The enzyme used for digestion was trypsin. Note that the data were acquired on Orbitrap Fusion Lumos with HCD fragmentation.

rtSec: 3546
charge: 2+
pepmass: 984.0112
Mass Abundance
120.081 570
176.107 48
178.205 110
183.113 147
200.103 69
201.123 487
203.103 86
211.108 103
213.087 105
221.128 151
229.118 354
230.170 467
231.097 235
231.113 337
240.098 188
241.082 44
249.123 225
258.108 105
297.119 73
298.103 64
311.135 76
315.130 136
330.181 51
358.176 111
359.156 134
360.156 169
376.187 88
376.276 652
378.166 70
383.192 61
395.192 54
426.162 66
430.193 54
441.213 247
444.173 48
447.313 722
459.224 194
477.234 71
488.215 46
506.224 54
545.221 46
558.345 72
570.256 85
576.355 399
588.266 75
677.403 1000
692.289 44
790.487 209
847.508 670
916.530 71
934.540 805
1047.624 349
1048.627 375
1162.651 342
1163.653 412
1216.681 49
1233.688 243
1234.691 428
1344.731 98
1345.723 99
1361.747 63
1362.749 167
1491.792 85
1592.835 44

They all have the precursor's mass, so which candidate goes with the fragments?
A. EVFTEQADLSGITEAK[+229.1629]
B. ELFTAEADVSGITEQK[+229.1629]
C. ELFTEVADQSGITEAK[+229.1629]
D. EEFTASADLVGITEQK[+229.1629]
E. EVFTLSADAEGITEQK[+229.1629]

Option A. Totals of matched b and y ions: 14 for A, 2 for B, 7 for C, 2 for D and 5 for E.

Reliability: 0.99
Marked peaks: 376.276 -> y1 | 447.313 -> y2 | 576.355 -> y3 | 677.403 -> y4 | 790.487 -> y5 | 847.508 -> y6 | 934.540 -> y7 | 1047.624 -> y8 | 1162.651 -> y9 | 1233.688 -> y10 | 1361.747 -> y11 | 229.118 -> b2 | 376.187 -> b3 | 477.234 -> b4 | 558.345 -> y3-H2O | 916.530 -> y7-H2O | 1344.731 -> y11-NH3 | 211.108 -> b2-H2O | 358.176 -> b3-H2O | 459.224 -> b4-H2O | 588.266 -> b5-H2O | 201.123 -> a2 | 200.103 -> internal QA | 203.103 -> internal TE-CO | 213.087 -> internal TE-H2O | 221.128 -> internal FT-CO | 231.097 -> internal TE | 231.113 -> internal FT-H2O | 240.098 -> internal EQ-H2O | 249.123 -> internal FT | 258.108 -> internal EQ | 315.130 -> internal QAD | 359.156 -> internal TEQ | 360.156 -> internal FTE-H2O | 378.166 -> internal FTE | 430.193 -> internal TEQA | 444.173 -> internal EQAD | 506.224 -> internal FTEQ | 120.081 -> F immonium | 230.170 -> intact tag | 1048.627 -> y8 isotope | 1163.653 -> y9 isotope | 1345.723 -> y11-NH3 isotope